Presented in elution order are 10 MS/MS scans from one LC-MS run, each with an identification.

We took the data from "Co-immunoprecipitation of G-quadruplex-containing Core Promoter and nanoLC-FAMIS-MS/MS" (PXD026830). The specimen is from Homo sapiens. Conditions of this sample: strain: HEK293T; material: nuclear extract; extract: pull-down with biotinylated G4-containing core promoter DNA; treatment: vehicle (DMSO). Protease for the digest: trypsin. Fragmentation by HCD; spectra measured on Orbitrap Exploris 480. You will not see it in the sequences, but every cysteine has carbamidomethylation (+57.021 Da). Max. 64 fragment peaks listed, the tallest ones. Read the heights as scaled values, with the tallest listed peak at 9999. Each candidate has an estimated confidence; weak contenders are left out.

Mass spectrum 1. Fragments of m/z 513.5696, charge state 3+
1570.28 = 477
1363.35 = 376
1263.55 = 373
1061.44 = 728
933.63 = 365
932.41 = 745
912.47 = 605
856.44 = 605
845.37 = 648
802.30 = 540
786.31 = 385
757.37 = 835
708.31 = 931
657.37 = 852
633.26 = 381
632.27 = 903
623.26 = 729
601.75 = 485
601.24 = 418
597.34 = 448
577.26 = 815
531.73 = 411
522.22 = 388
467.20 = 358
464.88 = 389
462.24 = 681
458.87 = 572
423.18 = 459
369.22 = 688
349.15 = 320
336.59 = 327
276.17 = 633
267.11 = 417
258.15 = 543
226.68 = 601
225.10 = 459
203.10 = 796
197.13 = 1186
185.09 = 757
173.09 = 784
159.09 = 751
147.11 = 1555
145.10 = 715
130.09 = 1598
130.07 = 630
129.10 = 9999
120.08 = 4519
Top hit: FKTTESHMDWEK
Match confidence: 99%
Next best: none close
Modifications: none; Theoretical neutral mass: 1537.6871 Da; Protein: Nucleolar transcription factor 1 (UBTF, P17480); Taxon: Homo sapiens; Measured neutral mass: 1537.687 Da; Order not fixed by the main ion series: F1-K2
Fragment annotation:
1570.28 = 477 <n/a>
1363.35 = 376 <n/a>
1263.55 = 373 <b(10)>
1061.44 = 728 <y(8)>
933.63 = 365 <n/a>
932.41 = 745 <y(7)>
912.47 = 605 <n/a>
856.44 = 605 <n/a>
845.37 = 648 <y(6)>
802.30 = 540 <n/a>
786.31 = 385 <n/a>
757.37 = 835 <n/a>
708.31 = 931 <y(5)>
657.37 = 852 <n/a>
633.26 = 381 <n/a>
632.27 = 903 <b(10)++>
623.26 = 729 <b(10)-H2O++>
601.75 = 485 <n/a>
601.24 = 418 <n/a>
597.34 = 448 <n/a>
577.26 = 815 <y(4)>
531.73 = 411 <n/a>
522.22 = 388 <y(8)-H2O++>
467.20 = 358 <n/a>
464.88 = 389 <n/a>
462.24 = 681 <y(3)>
458.87 = 572 <n/a>
423.18 = 459 <y(6)++>
369.22 = 688 <n/a>
349.15 = 320 <n/a>
336.59 = 327 <n/a>
276.17 = 633 <b(2)>
267.11 = 417 <n/a>
258.15 = 543 <y(2)-H2O>
226.68 = 601 <n/a>
225.10 = 459 <internal SH>
203.10 = 796 <internal TT>
197.13 = 1186 <n/a>
185.09 = 757 <internal TT-H2O>
173.09 = 784 <n/a>
159.09 = 751 <imm W>
147.11 = 1555 <y(1)>
145.10 = 715 <n/a>
130.09 = 1598 <y(1)-NH3>
130.07 = 630 <y(2)-NH3++>
129.10 = 9999 <y(1)-H2O>
120.08 = 4519 <imm F>

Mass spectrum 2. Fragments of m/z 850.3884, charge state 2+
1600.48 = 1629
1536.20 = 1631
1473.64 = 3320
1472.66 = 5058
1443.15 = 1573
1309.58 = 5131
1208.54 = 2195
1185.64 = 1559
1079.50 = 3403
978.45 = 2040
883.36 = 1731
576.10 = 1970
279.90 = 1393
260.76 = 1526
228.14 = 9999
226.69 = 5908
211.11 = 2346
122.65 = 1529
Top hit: VQYTETEPYHNYR
Match confidence: 90%
Next best: none close
Modifications: none; Theoretical neutral mass: 1698.7638 Da; Protein: Zinc finger CCCH domain-containing protein 18 (ZC3H18, Q86VM9); Taxon: Homo sapiens; Measured neutral mass: 1698.762 Da; Order not fixed by the main ion series: V1-Q2, E7-R13
Fragment annotation:
1600.48 = 1629 <n/a>
1536.20 = 1631 <n/a>
1473.64 = 3320 <n/a>
1472.66 = 5058 <y(11)>
1443.15 = 1573 <n/a>
1309.58 = 5131 <y(10)>
1208.54 = 2195 <y(9)>
1185.64 = 1559 <n/a>
1079.50 = 3403 <y(8)>
978.45 = 2040 <y(7)>
883.36 = 1731 <n/a>
576.10 = 1970 <n/a>
279.90 = 1393 <n/a>
260.76 = 1526 <n/a>
228.14 = 9999 <b(2)>
226.69 = 5908 <n/a>
211.11 = 2346 <b(2)-NH3>
122.65 = 1529 <n/a>

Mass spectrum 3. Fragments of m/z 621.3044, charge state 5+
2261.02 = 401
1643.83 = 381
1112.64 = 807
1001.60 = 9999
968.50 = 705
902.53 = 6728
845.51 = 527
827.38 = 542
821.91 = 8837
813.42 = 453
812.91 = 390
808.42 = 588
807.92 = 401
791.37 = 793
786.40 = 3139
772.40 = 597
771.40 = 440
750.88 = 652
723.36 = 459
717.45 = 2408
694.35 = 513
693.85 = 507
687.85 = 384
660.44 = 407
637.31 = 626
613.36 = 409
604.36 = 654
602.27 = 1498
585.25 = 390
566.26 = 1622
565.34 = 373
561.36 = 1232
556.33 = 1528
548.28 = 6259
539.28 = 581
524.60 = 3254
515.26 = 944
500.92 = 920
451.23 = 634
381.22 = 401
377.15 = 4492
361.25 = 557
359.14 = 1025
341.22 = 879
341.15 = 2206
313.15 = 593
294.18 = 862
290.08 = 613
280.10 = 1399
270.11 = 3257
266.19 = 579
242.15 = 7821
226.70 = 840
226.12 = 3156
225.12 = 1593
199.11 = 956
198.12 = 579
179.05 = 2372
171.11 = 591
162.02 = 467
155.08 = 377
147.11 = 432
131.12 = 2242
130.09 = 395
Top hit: TPAQLAGHMQTHLGGAAPPVPGDAPQPQPTC
Match confidence: 90%
Next best: none close
Modifications: only the fixed ones; Theoretical neutral mass: 3101.4811 Da; Protein: Isoform 2 of Myc-associated zinc finger protein (MAZ, P56270-2); Taxon: Homo sapiens; Measured neutral mass: 3101.486 Da; Order not fixed by the main ion series: T1-P2, A3-H12, P18-V20, P21-Q26, P27-Q28
Fragment annotation:
2261.02 = 401 <n/a>
1643.83 = 381 <n/a>
1112.64 = 807 <n/a>
1001.60 = 9999 <n/a>
968.50 = 705 <b(20)++>
902.53 = 6728 <n/a>
845.51 = 527 <n/a>
827.38 = 542 <n/a>
821.91 = 8837 <b(17)++>
813.42 = 453 <b(17)-H2O++ 13C>
812.91 = 390 <b(17)-H2O++>
808.42 = 588 <n/a>
807.92 = 401 <n/a>
791.37 = 793 <n/a>
786.40 = 3139 <b(16)++>
772.40 = 597 <n/a>
771.40 = 440 <n/a>
750.88 = 652 <b(15)++>
723.36 = 459 <n/a>
717.45 = 2408 <n/a>
694.35 = 513 <n/a>
693.85 = 507 <b(13)++>
687.85 = 384 <n/a>
660.44 = 407 <n/a>
637.31 = 626 <b(12)++>
613.36 = 409 <n/a>
604.36 = 654 <n/a>
602.27 = 1498 <y(5)>
585.25 = 390 <n/a>
566.26 = 1622 <internal PGDAPQ>
565.34 = 373 <n/a>
561.36 = 1232 <n/a>
556.33 = 1528 <n/a>
548.28 = 6259 <b(17)+++>
539.28 = 581 <n/a>
524.60 = 3254 <b(16)+++>
515.26 = 944 <n/a>
500.92 = 920 <b(15)+++>
451.23 = 634 <internal PQPQ>
381.22 = 401 <n/a>
377.15 = 4492 <y(3)>
361.25 = 557 <n/a>
359.14 = 1025 <y(3)-H2O>
341.22 = 879 <n/a>
341.15 = 2206 <internal PGDA>
313.15 = 593 <n/a>
294.18 = 862 <internal PPV>
290.08 = 613 <n/a>
280.10 = 1399 <y(2)>
270.11 = 3257 <internal PGD>
266.19 = 579 <n/a>
242.15 = 7821 <a(3)>
226.70 = 840 <n/a>
226.12 = 3156 <internal PQ>
225.12 = 1593 <n/a>
199.11 = 956 <b(2)>
198.12 = 579 <internal PQ-CO>
179.05 = 2372 <y(1)>
171.11 = 591 <a(2)>
162.02 = 467 <n/a>
155.08 = 377 <internal PG>
147.11 = 432 <n/a>
131.12 = 2242 <n/a>
130.09 = 395 <n/a>
Likely interfering peptide: LQVGQGVSLTLK/2 at m/z 621.87, with y(1) 147.11, b(3) 341.22, y(3) 361.25, y(5) 561.36, y(6) 660.44, y(7) 717.45, y(8) 845.51, y(9) 902.53, y(10) 1001.60

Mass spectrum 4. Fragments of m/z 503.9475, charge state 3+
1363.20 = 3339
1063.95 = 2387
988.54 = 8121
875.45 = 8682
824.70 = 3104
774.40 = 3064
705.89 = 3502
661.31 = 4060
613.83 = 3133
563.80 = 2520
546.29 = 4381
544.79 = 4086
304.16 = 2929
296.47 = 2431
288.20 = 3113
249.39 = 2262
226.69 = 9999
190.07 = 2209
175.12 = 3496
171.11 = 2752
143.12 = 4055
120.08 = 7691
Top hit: VALTHLTLDLEER
Match confidence: 99%
Next best: none close
Modifications: none; Theoretical neutral mass: 1508.8199 Da; Protein: Centrosome-associated protein CEP250 (CEP250, Q9BV73); Taxon: Homo sapiens; Measured neutral mass: 1508.821 Da; Order not fixed by the main ion series: T4-H5, L10-E11
Fragment annotation:
1363.20 = 3339 <n/a>
1063.95 = 2387 <n/a>
988.54 = 8121 <y(8)>
875.45 = 8682 <y(7)>
824.70 = 3104 <n/a>
774.40 = 3064 <y(6)>
705.89 = 3502 <y(12)++>
661.31 = 4060 <y(5)>
613.83 = 3133 <y(10)++>
563.80 = 2520 <n/a>
546.29 = 4381 <y(4)>
544.79 = 4086 <n/a>
304.16 = 2929 <y(2)>
296.47 = 2431 <n/a>
288.20 = 3113 <n/a>
249.39 = 2262 <n/a>
226.69 = 9999 <n/a>
190.07 = 2209 <n/a>
175.12 = 3496 <y(1)>
171.11 = 2752 <b(2)>
143.12 = 4055 <a(2)>
120.08 = 7691 <n/a>

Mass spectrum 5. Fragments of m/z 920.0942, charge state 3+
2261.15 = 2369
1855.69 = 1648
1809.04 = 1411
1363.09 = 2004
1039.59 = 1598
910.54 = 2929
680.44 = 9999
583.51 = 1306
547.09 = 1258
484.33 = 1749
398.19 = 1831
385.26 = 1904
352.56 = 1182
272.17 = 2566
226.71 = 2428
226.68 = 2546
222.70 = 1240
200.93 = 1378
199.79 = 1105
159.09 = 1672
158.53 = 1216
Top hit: NPWSDDESKSESDLEETEPVVIPR
Match confidence: 90%
Next best: none close
Modifications: none; Theoretical neutral mass: 2757.2617 Da; Protein: DNA topoisomerase 2-beta (TOP2B, Q02880); Taxon: Homo sapiens; Measured neutral mass: 2757.261 Da; Order not fixed by the main ion series: N1-W3, S4-E15, T17-E18, P19-V20, P23-R24
Fragment annotation:
2261.15 = 2369 <n/a>
1855.69 = 1648 <n/a>
1809.04 = 1411 <n/a>
1363.09 = 2004 <n/a>
1039.59 = 1598 <y(9)>
910.54 = 2929 <y(8)>
680.44 = 9999 <y(6)>
583.51 = 1306 <n/a>
547.09 = 1258 <n/a>
484.33 = 1749 <y(4)>
398.19 = 1831 <b(3)>
385.26 = 1904 <y(3)>
352.56 = 1182 <n/a>
272.17 = 2566 <y(2)>
226.71 = 2428 <n/a>
226.68 = 2546 <n/a>
222.70 = 1240 <n/a>
200.93 = 1378 <n/a>
199.79 = 1105 <n/a>
159.09 = 1672 <imm W>
158.53 = 1216 <n/a>

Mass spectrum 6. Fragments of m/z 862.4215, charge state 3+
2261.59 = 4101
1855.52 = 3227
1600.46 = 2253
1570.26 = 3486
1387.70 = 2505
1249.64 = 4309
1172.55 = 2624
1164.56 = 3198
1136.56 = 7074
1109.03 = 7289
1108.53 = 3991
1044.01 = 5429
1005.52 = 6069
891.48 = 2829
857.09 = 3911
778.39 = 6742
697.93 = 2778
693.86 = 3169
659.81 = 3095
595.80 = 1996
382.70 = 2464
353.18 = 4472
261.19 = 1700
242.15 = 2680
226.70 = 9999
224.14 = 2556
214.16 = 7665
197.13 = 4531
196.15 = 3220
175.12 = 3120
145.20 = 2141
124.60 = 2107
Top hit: QLQESEQQLDHLMNICTTQLR
Match confidence: 99%
Next best: none close
Modifications: only the fixed ones; Theoretical neutral mass: 2584.2374 Da; Protein: Transcription factor E2F1 (E2F1, Q01094); Taxon: Homo sapiens; Measured neutral mass: 2584.243 Da; Order not fixed by the main ion series: Q1-L2, S5-D10, C16-L20
Fragment annotation:
2261.59 = 4101 <n/a>
1855.52 = 3227 <n/a>
1600.46 = 2253 <n/a>
1570.26 = 3486 <n/a>
1387.70 = 2505 <n/a>
1249.64 = 4309 <y(10)>
1172.55 = 2624 <y(19)++>
1164.56 = 3198 <n/a>
1136.56 = 7074 <y(9)>
1109.03 = 7289 <y(18)++ 13C>
1108.53 = 3991 <y(18)++>
1044.01 = 5429 <y(17)++>
1005.52 = 6069 <y(8)>
891.48 = 2829 <y(7)>
857.09 = 3911 <n/a>
778.39 = 6742 <y(6)>
697.93 = 2778 <n/a>
693.86 = 3169 <y(11)++>
659.81 = 3095 <b(11)-H2O++>
595.80 = 1996 <n/a>
382.70 = 2464 <n/a>
353.18 = 4472 <b(3)-NH3>
261.19 = 1700 <n/a>
242.15 = 2680 <b(2)>
226.70 = 9999 <n/a>
224.14 = 2556 <b(2)-H2O>
214.16 = 7665 <a(2)>
197.13 = 4531 <n/a>
196.15 = 3220 <n/a>
175.12 = 3120 <y(1)>
145.20 = 2141 <n/a>
124.60 = 2107 <n/a>

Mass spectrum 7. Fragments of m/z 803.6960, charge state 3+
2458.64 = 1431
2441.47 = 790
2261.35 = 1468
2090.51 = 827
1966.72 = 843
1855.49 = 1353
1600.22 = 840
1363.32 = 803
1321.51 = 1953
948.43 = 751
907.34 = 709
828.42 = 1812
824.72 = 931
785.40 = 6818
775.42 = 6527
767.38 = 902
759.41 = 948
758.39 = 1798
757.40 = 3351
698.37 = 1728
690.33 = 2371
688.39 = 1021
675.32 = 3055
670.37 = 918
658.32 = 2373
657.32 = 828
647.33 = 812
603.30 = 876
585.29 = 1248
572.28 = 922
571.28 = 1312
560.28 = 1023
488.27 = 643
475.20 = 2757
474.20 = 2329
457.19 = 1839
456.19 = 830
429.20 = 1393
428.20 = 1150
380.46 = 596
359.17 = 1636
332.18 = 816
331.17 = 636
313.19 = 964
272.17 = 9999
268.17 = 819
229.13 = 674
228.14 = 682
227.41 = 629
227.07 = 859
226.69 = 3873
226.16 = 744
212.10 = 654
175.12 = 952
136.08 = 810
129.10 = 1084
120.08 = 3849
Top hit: AGVSCCELAEEDFLAVSPSDPR
Match confidence: 90%
Next best: none close
Modifications: only the fixed ones; Theoretical neutral mass: 2408.0624 Da; Protein: 28S rRNA (cytosine-C(5))-methyltransferase (NSUN5, Q96P11); Taxon: Homo sapiens; Measured neutral mass: 2408.066 Da; Order not fixed by the main ion series: A1-V3, S4-C5, C6-D12, F13-L14, P18-D20
Fragment annotation:
2458.64 = 1431 <n/a>
2441.47 = 790 <n/a>
2261.35 = 1468 <n/a>
2090.51 = 827 <n/a>
1966.72 = 843 <n/a>
1855.49 = 1353 <n/a>
1600.22 = 840 <n/a>
1363.32 = 803 <n/a>
1321.51 = 1953 <b(12)>
948.43 = 751 <n/a>
907.34 = 709 <n/a>
828.42 = 1812 <y(8)>
824.72 = 931 <n/a>
785.40 = 6818 <n/a>
775.42 = 6527 <n/a>
767.38 = 902 <n/a>
759.41 = 948 <n/a>
758.39 = 1798 <n/a>
757.40 = 3351 <y(7)>
698.37 = 1728 <n/a>
690.33 = 2371 <n/a>
688.39 = 1021 <n/a>
675.32 = 3055 <n/a>
670.37 = 918 <n/a>
658.32 = 2373 <y(6)>
657.32 = 828 <n/a>
647.33 = 812 <n/a>
603.30 = 876 <n/a>
585.29 = 1248 <n/a>
572.28 = 922 <n/a>
571.28 = 1312 <y(5)>
560.28 = 1023 <n/a>
488.27 = 643 <n/a>
475.20 = 2757 <b(5)>
474.20 = 2329 <n/a>
457.19 = 1839 <b(5)-H2O>
456.19 = 830 <n/a>
429.20 = 1393 <n/a>
428.20 = 1150 <n/a>
380.46 = 596 <n/a>
359.17 = 1636 <n/a>
332.18 = 816 <n/a>
331.17 = 636 <n/a>
313.19 = 964 <n/a>
272.17 = 9999 <y(2)>
268.17 = 819 <n/a>
229.13 = 674 <n/a>
228.14 = 682 <b(3)>
227.41 = 629 <n/a>
227.07 = 859 <n/a>
226.69 = 3873 <n/a>
226.16 = 744 <n/a>
212.10 = 654 <n/a>
175.12 = 952 <y(1)>
136.08 = 810 <n/a>
129.10 = 1084 <n/a>
120.08 = 3849 <imm F>

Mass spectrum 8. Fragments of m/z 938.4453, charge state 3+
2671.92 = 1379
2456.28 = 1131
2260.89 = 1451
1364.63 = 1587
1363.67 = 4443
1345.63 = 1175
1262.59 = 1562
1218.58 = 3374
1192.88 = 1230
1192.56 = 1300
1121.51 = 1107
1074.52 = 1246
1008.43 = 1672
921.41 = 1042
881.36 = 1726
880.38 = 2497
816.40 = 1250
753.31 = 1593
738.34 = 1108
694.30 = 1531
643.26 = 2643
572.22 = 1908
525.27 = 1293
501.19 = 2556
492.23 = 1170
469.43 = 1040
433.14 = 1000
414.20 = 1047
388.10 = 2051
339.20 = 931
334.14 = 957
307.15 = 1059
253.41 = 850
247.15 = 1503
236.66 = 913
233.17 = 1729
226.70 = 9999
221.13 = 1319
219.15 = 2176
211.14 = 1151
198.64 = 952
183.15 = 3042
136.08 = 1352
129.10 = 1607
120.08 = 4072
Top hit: VFTFSVGQHNYDVTPLQWMACANK
Match confidence: 90%
Next best: none close
Modifications: only the fixed ones; Theoretical neutral mass: 2812.3101 Da; Protein: Voltage-dependent calcium channel subunit alpha-2/delta-2 (CACNA2D2, Q9NY47); Taxon: Homo sapiens; Measured neutral mass: 2812.314 Da; Order not fixed by the main ion series: V1-F2, T3-T14, M19-A20, C21-K24
Fragment annotation:
2671.92 = 1379 <n/a>
2456.28 = 1131 <n/a>
2260.89 = 1451 <n/a>
1364.63 = 1587 <n/a>
1363.67 = 4443 <n/a>
1345.63 = 1175 <n/a>
1262.59 = 1562 <b(11)-H2O>
1218.58 = 3374 <y(10)>
1192.88 = 1230 <n/a>
1192.56 = 1300 <n/a>
1121.51 = 1107 <y(9)>
1074.52 = 1246 <n/a>
1008.43 = 1672 <y(8)>
921.41 = 1042 <n/a>
881.36 = 1726 <n/a>
880.38 = 2497 <y(7)>
816.40 = 1250 <n/a>
753.31 = 1593 <n/a>
738.34 = 1108 <n/a>
694.30 = 1531 <y(6)>
643.26 = 2643 <n/a>
572.22 = 1908 <n/a>
525.27 = 1293 <n/a>
501.19 = 2556 <n/a>
492.23 = 1170 <y(4)>
469.43 = 1040 <n/a>
433.14 = 1000 <n/a>
414.20 = 1047 <n/a>
388.10 = 2051 <n/a>
339.20 = 931 <internal PLQ>
334.14 = 957 <n/a>
307.15 = 1059 <n/a>
253.41 = 850 <n/a>
247.15 = 1503 <b(2)>
236.66 = 913 <n/a>
233.17 = 1729 <n/a>
226.70 = 9999 <n/a>
221.13 = 1319 <n/a>
219.15 = 2176 <a(2)>
211.14 = 1151 <n/a>
198.64 = 952 <n/a>
183.15 = 3042 <n/a>
136.08 = 1352 <imm Y>
129.10 = 1607 <y(1)-H2O>
120.08 = 4072 <imm F>

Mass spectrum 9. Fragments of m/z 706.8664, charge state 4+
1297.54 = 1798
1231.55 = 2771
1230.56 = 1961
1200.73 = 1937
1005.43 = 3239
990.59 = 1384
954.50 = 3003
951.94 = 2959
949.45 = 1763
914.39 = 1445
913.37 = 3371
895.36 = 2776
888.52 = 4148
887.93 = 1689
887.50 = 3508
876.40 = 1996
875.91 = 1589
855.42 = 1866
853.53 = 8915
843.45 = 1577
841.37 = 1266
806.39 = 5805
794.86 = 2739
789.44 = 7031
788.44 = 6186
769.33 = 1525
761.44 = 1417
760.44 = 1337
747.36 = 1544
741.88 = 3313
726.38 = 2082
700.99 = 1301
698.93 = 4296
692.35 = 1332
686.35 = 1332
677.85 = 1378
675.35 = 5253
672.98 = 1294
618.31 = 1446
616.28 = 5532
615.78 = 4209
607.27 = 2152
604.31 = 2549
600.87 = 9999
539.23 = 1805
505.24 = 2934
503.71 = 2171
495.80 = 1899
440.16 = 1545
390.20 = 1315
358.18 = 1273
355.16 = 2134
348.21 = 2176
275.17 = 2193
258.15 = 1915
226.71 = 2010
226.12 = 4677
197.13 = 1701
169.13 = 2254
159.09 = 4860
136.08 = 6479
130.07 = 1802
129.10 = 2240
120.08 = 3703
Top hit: (ac)-MEHVTEGSWESLPVPLHPQVLGALR
Match confidence: 90%
Next best: none close
Modifications: acetylation on the N-terminus; Theoretical neutral mass: 2823.4378 Da; Protein: ATP-dependent RNA helicase DDX55 (DDX55, Q8NHQ9); Taxon: Homo sapiens; Measured neutral mass: 2823.436 Da; Order not fixed by the main ion series: M1-H3, T5-E6, G7-S8, W9-L12, P13-V14, P15-L16, P18-R25
Fragment annotation:
1297.54 = 1798 <n/a>
1231.55 = 2771 <n/a>
1230.56 = 1961 <n/a>
1200.73 = 1937 <y(11)>
1005.43 = 3239 <n/a>
990.59 = 1384 <y(9)>
954.50 = 3003 <n/a>
951.94 = 2959 <n/a>
949.45 = 1763 <n/a>
914.39 = 1445 <n/a>
913.37 = 3371 <b(8)>
895.36 = 2776 <b(8)-H2O>
888.52 = 4148 <n/a>
887.93 = 1689 <n/a>
887.50 = 3508 <n/a>
876.40 = 1996 <n/a>
875.91 = 1589 <n/a>
855.42 = 1866 <n/a>
853.53 = 8915 <y(8)>
843.45 = 1577 <n/a>
841.37 = 1266 <n/a>
806.39 = 5805 <n/a>
794.86 = 2739 <n/a>
789.44 = 7031 <n/a>
788.44 = 6186 <n/a>
769.33 = 1525 <b(6)>
761.44 = 1417 <n/a>
760.44 = 1337 <n/a>
747.36 = 1544 <n/a>
741.88 = 3313 <n/a>
726.38 = 2082 <n/a>
700.99 = 1301 <n/a>
698.93 = 4296 <y(13)++>
692.35 = 1332 <n/a>
686.35 = 1332 <n/a>
677.85 = 1378 <n/a>
675.35 = 5253 <n/a>
672.98 = 1294 <n/a>
618.31 = 1446 <n/a>
616.28 = 5532 <n/a>
615.78 = 4209 <n/a>
607.27 = 2152 <n/a>
604.31 = 2549 <n/a>
600.87 = 9999 <y(11)++>
539.23 = 1805 <b(4)>
505.24 = 2934 <n/a>
503.71 = 2171 <n/a>
495.80 = 1899 <y(9)++>
440.16 = 1545 <b(3)>
390.20 = 1315 <n/a>
358.18 = 1273 <n/a>
355.16 = 2134 <n/a>
348.21 = 2176 <n/a>
275.17 = 2193 <n/a>
258.15 = 1915 <n/a>
226.71 = 2010 <n/a>
226.12 = 4677 <n/a>
197.13 = 1701 <n/a>
169.13 = 2254 <n/a>
159.09 = 4860 <imm W>
136.08 = 6479 <n/a>
130.07 = 1802 <n/a>
129.10 = 2240 <n/a>
120.08 = 3703 <n/a>

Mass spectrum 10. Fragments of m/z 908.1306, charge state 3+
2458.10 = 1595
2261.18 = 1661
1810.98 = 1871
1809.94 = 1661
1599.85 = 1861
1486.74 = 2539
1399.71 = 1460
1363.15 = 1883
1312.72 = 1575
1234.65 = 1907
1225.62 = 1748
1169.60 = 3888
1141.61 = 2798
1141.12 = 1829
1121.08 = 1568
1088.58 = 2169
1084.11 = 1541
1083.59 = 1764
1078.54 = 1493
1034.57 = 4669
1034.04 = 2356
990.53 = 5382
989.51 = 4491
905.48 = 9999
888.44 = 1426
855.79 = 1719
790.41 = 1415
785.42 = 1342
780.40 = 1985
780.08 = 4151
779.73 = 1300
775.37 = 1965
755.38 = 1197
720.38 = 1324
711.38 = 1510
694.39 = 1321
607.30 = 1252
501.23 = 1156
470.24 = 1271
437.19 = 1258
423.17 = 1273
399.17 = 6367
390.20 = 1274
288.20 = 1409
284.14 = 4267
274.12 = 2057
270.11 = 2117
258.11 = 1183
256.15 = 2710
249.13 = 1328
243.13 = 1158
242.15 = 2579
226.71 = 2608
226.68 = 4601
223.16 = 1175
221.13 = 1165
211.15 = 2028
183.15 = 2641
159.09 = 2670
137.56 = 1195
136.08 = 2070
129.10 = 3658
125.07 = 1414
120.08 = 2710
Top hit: ASPWDVSGLPILSSSHVTLGEWVER
Match confidence: 90%
Next best: none close
Modifications: none; Theoretical neutral mass: 2721.3762 Da; Protein: Midasin (MDN1, Q9NU22); Taxon: Homo sapiens; Measured neutral mass: 2721.370 Da; Order not fixed by the main ion series: A1-D5, G8-L9, P10-L12, G20-R25
Fragment annotation:
2458.10 = 1595 <n/a>
2261.18 = 1661 <n/a>
1810.98 = 1871 <n/a>
1809.94 = 1661 <y(16)>
1599.85 = 1861 <n/a>
1486.74 = 2539 <y(13)>
1399.71 = 1460 <y(12)>
1363.15 = 1883 <n/a>
1312.72 = 1575 <n/a>
1234.65 = 1907 <n/a>
1225.62 = 1748 <y(10)>
1169.60 = 3888 <n/a>
1141.61 = 2798 <n/a>
1141.12 = 1829 <n/a>
1121.08 = 1568 <n/a>
1088.58 = 2169 <y(9)>
1084.11 = 1541 <n/a>
1083.59 = 1764 <y(20)++>
1078.54 = 1493 <n/a>
1034.57 = 4669 <n/a>
1034.04 = 2356 <y(19)++>
990.53 = 5382 <y(18)++>
989.51 = 4491 <y(8)>
905.48 = 9999 <y(16)++>
888.44 = 1426 <y(7)>
855.79 = 1719 <n/a>
790.41 = 1415 <n/a>
785.42 = 1342 <n/a>
780.40 = 1985 <n/a>
780.08 = 4151 <n/a>
779.73 = 1300 <n/a>
775.37 = 1965 <y(6)>
755.38 = 1197 <n/a>
720.38 = 1324 <n/a>
711.38 = 1510 <n/a>
694.39 = 1321 <n/a>
607.30 = 1252 <n/a>
501.23 = 1156 <n/a>
470.24 = 1271 <n/a>
437.19 = 1258 <n/a>
423.17 = 1273 <n/a>
399.17 = 6367 <internal PWD>
390.20 = 1274 <n/a>
288.20 = 1409 <n/a>
284.14 = 4267 <n/a>
274.12 = 2057 <n/a>
270.11 = 2117 <n/a>
258.11 = 1183 <n/a>
256.15 = 2710 <n/a>
249.13 = 1328 <n/a>
243.13 = 1158 <n/a>
242.15 = 2579 <n/a>
226.71 = 2608 <n/a>
226.68 = 4601 <n/a>
223.16 = 1175 <n/a>
221.13 = 1165 <n/a>
211.15 = 2028 <n/a>
183.15 = 2641 <n/a>
159.09 = 2670 <imm W>
137.56 = 1195 <n/a>
136.08 = 2070 <n/a>
129.10 = 3658 <n/a>
125.07 = 1414 <n/a>
120.08 = 2710 <n/a>